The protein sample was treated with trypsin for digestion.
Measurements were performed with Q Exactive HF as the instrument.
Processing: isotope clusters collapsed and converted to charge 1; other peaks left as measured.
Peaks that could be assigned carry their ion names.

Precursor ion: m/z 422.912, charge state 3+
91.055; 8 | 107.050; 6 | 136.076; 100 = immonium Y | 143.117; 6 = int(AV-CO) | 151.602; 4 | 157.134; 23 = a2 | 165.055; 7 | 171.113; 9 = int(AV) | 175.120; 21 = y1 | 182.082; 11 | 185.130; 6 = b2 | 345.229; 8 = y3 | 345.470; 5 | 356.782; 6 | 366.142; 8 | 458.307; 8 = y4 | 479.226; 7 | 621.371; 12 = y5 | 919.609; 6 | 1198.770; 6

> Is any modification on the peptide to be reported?
No reportable modification.

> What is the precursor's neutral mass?
Neutral mass: 1265.714 Da; formula: (m/z − 1.00728) × 3.

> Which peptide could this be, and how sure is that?
ALAQVYYLAVR
Reliability: confident, 99%
Also possible: none close